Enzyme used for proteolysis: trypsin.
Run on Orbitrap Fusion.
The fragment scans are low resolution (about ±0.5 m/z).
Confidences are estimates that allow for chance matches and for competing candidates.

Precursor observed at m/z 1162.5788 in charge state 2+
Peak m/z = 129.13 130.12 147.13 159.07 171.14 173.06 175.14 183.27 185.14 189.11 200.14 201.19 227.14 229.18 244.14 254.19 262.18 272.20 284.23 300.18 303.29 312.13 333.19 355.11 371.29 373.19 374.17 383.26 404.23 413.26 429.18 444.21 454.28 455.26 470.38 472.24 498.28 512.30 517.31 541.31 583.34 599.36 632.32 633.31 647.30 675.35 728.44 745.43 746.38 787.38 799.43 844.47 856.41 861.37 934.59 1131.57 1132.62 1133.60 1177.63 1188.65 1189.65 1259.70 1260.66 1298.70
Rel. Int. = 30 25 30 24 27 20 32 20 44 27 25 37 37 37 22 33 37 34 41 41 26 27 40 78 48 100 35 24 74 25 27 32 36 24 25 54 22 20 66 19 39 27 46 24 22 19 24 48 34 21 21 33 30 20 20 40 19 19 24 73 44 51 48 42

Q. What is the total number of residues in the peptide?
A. It contains 23 residues.

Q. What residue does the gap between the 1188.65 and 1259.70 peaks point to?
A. The gap comes to 71.05. The residue that fits is alanine (A), residue mass 71.04.

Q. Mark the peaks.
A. 129.13 y(1)-H2O | 147.13 y(1) | 171.14 b(2)-H2O | 189.11 b(2) | 244.14 y(2)-H2O | 262.18 y(2) or a(3) | 272.20 b(3)-H2O | 333.19 y(3) | 373.19 b(4)-H2O | 374.17 b(4)-H2O+i | 404.23 y(4) | 472.24 b(5)-H2O | 517.31 y(5) | 632.32 y(6) | 633.31 y(6)+i | 728.44 y(7)-NH3 | 745.43 y(7) | 844.47 y(8) | 1131.57 y(11) | 1132.62 y(11)+i | 1188.65 y(12) | 1189.65 y(12)+i | 1259.70 y(13) | 1260.66 y(13)+i

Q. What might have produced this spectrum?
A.
1. STTTVEFDALAGGETVLDLAADK	secure, 99%

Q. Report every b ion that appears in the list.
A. b2.

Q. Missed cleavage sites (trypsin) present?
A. Missed cleavages: none.